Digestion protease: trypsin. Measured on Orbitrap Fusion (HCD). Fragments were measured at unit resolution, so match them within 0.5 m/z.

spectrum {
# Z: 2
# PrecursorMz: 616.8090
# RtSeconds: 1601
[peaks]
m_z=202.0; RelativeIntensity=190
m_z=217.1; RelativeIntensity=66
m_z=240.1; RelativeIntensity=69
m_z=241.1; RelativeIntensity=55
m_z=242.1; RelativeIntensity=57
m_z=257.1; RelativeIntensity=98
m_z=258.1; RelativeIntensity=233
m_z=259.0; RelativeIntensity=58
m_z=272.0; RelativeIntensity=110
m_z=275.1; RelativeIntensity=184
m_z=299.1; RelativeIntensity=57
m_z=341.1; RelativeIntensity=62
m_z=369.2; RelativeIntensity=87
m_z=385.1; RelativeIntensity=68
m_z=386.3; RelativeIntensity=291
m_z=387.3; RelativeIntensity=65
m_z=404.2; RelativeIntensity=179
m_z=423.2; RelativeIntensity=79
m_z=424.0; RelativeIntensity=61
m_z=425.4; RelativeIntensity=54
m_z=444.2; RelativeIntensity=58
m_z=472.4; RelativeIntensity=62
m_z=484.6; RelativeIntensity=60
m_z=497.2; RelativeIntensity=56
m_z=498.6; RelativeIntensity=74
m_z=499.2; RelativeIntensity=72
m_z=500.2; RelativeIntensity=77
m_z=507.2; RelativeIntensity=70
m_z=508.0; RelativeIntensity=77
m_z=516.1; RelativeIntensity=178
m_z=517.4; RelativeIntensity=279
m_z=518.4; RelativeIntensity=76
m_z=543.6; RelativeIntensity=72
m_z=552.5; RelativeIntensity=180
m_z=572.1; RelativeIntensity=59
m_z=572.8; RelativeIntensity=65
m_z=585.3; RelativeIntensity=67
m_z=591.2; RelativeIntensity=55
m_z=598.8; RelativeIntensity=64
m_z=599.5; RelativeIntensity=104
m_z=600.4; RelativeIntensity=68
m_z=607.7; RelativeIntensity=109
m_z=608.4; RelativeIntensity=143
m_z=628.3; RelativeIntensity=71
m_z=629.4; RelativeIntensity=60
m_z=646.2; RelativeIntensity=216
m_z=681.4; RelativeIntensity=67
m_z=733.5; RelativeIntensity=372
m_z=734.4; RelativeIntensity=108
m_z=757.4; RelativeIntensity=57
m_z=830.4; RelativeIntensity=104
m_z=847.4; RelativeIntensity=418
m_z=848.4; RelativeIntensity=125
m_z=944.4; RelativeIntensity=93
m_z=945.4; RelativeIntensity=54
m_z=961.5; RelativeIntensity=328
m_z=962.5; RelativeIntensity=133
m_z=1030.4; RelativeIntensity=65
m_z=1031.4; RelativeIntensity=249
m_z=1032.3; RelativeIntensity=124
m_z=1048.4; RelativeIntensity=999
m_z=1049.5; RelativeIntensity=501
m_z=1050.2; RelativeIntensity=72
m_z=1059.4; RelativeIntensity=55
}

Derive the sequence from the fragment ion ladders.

The precursor at m/z 616.8090, charge 2+, has a neutral mass of 1231.603 Da.

y series from the C-terminal end, starting value H2O + H+ (19.018):
y2 275.1: +256.1 = possibly K/Q + K/Q
y3 404.2: +129.1 = E
y4 517.4: +113.2 = L/I
y5 646.2: +128.8 = E
y6 733.5: +87.3 = S
y7 847.4: +113.9 = N
y8 961.5: +114.1 = N
y9 1048.4: +86.9 = S
Spacing between the final y ion and MH+: 184.2 = maybe A + L/I, or P + S; order not shown

Start at 1.007 (a proton) and follow the b series from the N-terminus:
b? 272.0: +271.0 = maybe D + R; order not shown
b? 386.3: +114.3 = N

So far the sequence reads <184.2>SNNSELE<256.1>, with masses in place of the unread parts. L is written for L/I.

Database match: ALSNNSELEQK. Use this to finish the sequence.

184.2 = AL (calculated 184.121)
256.1 = QK (calculated 256.154)
Peptide mass: 1231.604 Da (calculated).

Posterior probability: 99%
Marked peaks:
257.1 → y2-H2O
258.1 → y2-NH3
272.0 → b3
275.1 → y2
369.2 → b4-NH3
386.3 → b4
404.2 → y3
499.2 → y4-H2O
517.4 → y4
518.4 → y4 isotope
607.7 → p-H2O 2+
628.3 → y5-H2O
646.2 → y5
733.5 → y6
734.4 → y6 isotope
830.4 → y7-NH3
847.4 → y7
848.4 → y7 isotope
944.4 → y8-NH3
945.4 → y8-NH3 isotope
961.5 → y8
962.5 → y8 isotope
1030.4 → y9-H2O
1048.4 → y9
1049.5 → y9 isotope